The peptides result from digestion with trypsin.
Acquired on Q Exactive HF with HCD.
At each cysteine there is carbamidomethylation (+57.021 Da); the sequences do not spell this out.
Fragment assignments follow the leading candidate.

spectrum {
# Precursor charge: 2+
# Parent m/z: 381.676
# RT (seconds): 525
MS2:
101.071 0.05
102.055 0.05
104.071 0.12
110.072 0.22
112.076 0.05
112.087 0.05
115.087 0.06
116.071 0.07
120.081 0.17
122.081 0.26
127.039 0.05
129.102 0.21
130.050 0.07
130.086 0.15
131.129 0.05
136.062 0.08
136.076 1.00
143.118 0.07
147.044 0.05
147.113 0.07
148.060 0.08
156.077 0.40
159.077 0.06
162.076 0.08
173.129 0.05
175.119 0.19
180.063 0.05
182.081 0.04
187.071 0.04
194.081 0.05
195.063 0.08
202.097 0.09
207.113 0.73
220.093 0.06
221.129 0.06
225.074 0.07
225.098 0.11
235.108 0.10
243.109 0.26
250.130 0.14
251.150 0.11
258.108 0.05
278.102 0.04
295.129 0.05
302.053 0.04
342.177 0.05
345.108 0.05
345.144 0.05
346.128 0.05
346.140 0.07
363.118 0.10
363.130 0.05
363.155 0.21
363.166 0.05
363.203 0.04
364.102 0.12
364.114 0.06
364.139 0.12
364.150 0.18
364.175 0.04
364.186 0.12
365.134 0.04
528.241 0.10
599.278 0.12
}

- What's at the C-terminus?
  Histidine, i.e. H.

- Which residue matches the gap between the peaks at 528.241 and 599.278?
  Difference 71.037, in line with alanine (A) (residue mass 71.037).

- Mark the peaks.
  y1+ +H (156.077) | y2+ +S (243.109) | y3+ +V (342.177) | y5+ +GE (528.241) | y6+ +A (599.278) | b2+ +YA (235.108) | y2-H2O+ (225.098) | a2+ (207.113) | int(GE-CO) (159.077) | int(GE) (187.071) | int(AGE) (258.108) | E immonium (102.055) | H immonium (110.072) | Y immonium (136.076)

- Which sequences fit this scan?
  YAGEVSH
Estimated confidence: 98%

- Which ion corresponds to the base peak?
  m/z 136.076 = Y immonium; the immonium ion of tyrosine.

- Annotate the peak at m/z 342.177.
  The peak at m/z 342.177 belongs to y3+, i.e. the last 3 residues (VSH), charge 1+.

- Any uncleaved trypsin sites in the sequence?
  The peptide contains none.